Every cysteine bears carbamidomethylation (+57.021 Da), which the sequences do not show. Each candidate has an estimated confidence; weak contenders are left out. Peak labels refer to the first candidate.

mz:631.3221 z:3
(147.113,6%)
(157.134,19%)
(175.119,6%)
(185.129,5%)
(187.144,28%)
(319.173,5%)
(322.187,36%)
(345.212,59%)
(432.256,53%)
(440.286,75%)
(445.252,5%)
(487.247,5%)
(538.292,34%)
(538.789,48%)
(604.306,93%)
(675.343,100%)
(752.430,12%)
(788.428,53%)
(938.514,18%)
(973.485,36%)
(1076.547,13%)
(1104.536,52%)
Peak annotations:
- 175.119: y1
- 319.173: y3
- 432.256: y4
- 604.306: y6
- 675.343: y7
- 788.428: y8
- 973.485: b8
- 487.247: b8++
- 1104.536: b9
- 157.134: internal LA-CO
- 185.129: internal LA
Ranking:
1. LFDRPTGWMLAGDLGSR	fairly high
Molecular formula: C84H130N24O24S
Calculated mass: 1890.9411 Da
Precursor mass error: +1.8 ppm
Share of listed intensity explained: 56%
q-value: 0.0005
Organism: Pseudomonas putida

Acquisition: The sample derives from Pseudomonas putida KT2440. Sample details: strain: PaW85 (KT2440 isogenic); material: whole cells; genotype: rluA deletion; medium: M9 glucose + casamino acids; time: mid-log phase. Digest: trypsin. MS instrument: LTQ Orbitrap XL.